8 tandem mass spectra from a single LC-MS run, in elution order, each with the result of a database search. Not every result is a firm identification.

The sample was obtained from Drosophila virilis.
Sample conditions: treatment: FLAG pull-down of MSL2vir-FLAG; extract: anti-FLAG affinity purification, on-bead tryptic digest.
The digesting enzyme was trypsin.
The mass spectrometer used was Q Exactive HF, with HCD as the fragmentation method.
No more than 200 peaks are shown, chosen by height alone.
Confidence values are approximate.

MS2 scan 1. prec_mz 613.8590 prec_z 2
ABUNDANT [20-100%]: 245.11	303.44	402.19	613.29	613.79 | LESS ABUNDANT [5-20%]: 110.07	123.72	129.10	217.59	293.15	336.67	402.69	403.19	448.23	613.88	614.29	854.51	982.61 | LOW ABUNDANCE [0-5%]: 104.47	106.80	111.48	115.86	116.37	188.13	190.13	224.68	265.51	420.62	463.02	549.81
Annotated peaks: 245.11: y2 | 549.81: y10^2+ | 854.51: b8 | 982.61: b9
Shortlist:
- KPVQVSSKKPE: 80%
- none of these: 20%

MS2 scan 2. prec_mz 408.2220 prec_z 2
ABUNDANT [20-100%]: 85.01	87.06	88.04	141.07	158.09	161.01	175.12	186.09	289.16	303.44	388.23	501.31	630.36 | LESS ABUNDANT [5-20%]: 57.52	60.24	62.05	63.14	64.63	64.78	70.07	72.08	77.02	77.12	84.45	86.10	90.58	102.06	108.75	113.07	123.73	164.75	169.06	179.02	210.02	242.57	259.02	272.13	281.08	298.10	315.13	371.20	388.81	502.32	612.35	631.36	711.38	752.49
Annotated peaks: 72.08: imm V | 86.10: imm L/I | 87.06: imm N | 102.06: imm E | 158.09: a2 | 169.06: b2-17 | 175.12: y1 | 186.09: b2 | 298.10: b3-17 | 315.13: b3 | 371.20: y3-17 | 388.23: y3 | 501.31: y4 | 502.32: y4 isotope | 612.35: y5-18 | 630.36: y5 | 631.36: y5 isotope
Shortlist:
- ANELNVR: 60%
- none of these: 40%

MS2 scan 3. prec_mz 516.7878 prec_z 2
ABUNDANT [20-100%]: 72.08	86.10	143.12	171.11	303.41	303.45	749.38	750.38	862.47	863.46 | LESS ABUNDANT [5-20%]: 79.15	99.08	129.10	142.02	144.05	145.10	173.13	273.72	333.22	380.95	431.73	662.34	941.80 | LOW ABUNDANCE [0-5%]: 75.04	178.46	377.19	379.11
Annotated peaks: 72.08: imm V | 86.10: imm L/I | 129.10: y1-18 | 143.12: a2 | 171.11: b2 | 333.22: y3 | 431.73: y8^2+ | 662.34: y6 | 749.38: y7 | 750.38: y7 isotope | 862.47: y8 | 863.46: y8 isotope
Shortlist:
- AVISNQSSVK: 80%
- none of these: 20%

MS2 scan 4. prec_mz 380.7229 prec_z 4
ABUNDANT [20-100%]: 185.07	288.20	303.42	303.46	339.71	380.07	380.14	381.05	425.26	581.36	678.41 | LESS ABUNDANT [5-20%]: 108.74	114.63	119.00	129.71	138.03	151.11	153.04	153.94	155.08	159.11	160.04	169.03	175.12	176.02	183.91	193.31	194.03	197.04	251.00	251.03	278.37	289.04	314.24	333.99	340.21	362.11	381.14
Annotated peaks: 175.12: y1 | 288.20: y2 | 339.71: y6^2+ | 340.21: y6^2+ isotope | 425.26: y3 | 581.36: y5 | 678.41: y6
Shortlist:
- KRELESVPGVHLR: 90%
Elemental formula: C66H114N22O19
Error: -0.4 ppm
Bond coverage: 5 of 12

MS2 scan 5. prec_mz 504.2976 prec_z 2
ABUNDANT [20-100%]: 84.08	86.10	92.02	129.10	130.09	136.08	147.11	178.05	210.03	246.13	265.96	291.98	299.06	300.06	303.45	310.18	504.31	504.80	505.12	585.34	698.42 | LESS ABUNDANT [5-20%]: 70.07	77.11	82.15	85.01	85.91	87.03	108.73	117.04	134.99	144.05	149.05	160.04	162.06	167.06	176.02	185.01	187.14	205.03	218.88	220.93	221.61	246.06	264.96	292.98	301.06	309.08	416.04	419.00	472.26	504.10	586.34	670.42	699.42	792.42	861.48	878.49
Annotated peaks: 84.08: imm K-17 | 86.10: imm L/I | 129.10: y1-18 | 130.09: y1-17 | 136.08: imm Y | 147.11: y1 | 310.18: y2 | 472.26: b4 | 585.34: b5 | 586.34: b5 isotope | 698.42: b6 | 699.42: b6 isotope | 861.48: b7
Shortlist:
- SVRELIYK: 75%
- none of these: 25%

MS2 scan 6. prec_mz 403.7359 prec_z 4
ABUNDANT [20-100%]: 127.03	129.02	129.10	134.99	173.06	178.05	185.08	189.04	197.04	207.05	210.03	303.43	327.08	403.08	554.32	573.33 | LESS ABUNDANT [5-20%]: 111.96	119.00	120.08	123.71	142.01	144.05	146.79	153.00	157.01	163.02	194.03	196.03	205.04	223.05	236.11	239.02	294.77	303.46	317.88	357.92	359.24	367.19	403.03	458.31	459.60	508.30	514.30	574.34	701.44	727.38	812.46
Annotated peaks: 359.24: y3 | 458.31: y4 | 514.30: y14^3+ | 573.33: y5 | 574.34: y5 isotope | 701.44: y6
Shortlist:
- APSRDTLGIKDVAIR: 55%
- none of these: 45%

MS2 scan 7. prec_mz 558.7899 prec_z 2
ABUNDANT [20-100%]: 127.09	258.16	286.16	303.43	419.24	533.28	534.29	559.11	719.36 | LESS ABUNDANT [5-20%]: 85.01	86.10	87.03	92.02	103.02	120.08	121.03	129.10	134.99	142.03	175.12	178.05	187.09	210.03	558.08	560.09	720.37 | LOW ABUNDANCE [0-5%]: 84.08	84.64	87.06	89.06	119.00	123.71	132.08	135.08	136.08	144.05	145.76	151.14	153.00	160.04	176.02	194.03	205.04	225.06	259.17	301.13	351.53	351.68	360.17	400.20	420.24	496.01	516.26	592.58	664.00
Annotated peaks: nothing assigned
Shortlist: unassigned

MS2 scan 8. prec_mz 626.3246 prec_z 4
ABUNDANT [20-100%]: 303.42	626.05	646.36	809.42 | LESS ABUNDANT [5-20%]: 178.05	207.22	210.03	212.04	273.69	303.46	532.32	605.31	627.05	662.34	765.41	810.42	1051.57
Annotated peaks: 532.32: y5 | 605.31: b11^2+ | 646.36: y6 | 809.42: y7 | 1051.57: y9
Shortlist:
- GKDVVHQMSVQLEELYNGATRK: 60%
- none of these: 40%